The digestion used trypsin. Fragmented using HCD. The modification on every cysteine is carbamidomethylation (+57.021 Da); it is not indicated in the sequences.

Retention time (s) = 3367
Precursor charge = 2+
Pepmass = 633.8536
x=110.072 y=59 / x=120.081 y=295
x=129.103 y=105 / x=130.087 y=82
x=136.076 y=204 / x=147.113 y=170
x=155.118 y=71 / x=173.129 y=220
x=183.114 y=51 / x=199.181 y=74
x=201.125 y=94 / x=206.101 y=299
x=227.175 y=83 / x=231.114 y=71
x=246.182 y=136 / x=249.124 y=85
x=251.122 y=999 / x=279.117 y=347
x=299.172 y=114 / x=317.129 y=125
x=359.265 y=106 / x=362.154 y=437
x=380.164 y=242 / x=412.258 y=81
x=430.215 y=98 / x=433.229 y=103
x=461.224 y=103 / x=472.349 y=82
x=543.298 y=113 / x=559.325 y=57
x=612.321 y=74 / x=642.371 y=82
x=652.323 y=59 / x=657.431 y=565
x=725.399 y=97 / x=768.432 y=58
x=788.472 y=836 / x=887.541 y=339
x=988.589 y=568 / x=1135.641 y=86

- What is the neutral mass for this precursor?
  1265.693 Da, which is the difference m/z − 1.00728 multiplied by 2.

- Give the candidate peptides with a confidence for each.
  {"MFTVMGQLLVK": "firm"}

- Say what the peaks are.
  120.081 immonium F, 129.103 y1-H2O, 130.087 y1-NH3, 147.113 y1, 173.129 int(TV-CO), 183.114 int(TV-H2O), 199.181 int(LL-CO), 201.125 int(TV), 227.175 int(LL), 231.114 int(FT-H2O), 246.182 y2, 249.124 int(FT), 251.122 a2, 279.117 b2, 299.172 int(GQL), 317.129 int(MGQ), 359.265 y3, 362.154 b3-H2O, 380.164 b3, 412.258 int(GQLL), 430.215 int(MGQL), 461.224 b4-H2O, 472.349 y4, 559.325 y10-H2O^2+, 657.431 y6, 788.472 y7, 887.541 y8, 988.589 y9

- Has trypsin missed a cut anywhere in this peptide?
  No missed cleavages.

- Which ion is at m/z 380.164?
  m/z 380.164: b3, the first 3 residues (MFT), charge 1+.